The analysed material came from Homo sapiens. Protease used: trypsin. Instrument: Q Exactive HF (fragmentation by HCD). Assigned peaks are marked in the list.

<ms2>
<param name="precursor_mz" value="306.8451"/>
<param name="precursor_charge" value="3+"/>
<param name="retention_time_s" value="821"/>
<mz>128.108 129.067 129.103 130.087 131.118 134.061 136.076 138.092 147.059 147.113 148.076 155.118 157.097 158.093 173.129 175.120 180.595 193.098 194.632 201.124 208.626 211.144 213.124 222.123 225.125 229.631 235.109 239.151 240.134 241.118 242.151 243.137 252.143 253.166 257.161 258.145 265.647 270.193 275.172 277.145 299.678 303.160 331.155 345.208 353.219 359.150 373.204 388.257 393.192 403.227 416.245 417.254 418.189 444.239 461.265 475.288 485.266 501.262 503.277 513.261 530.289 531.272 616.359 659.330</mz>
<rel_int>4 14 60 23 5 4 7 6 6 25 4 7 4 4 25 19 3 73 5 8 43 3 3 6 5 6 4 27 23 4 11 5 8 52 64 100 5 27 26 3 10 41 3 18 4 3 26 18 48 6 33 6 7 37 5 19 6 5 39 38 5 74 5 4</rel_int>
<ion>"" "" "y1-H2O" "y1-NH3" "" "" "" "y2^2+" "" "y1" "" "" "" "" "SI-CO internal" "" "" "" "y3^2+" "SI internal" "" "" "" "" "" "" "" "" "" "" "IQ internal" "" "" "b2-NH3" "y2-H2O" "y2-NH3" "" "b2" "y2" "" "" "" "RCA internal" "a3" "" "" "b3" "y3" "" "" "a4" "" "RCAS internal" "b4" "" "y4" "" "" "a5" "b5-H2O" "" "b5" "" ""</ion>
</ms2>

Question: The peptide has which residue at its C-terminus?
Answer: K (lysine).

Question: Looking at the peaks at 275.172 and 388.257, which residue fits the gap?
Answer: Delta = 113.085; match: leucine or isoleucine (L/I) (residue mass 113.084).

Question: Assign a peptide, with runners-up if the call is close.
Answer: LRCASIQK
Estimated confidence: near certain

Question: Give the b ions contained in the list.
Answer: b2, b3, b4 and b5.

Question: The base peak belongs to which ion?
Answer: The ion y2-NH3 accounts for m/z 258.145: the last 2 residues (QK), charge 1+ after loss of ammonia.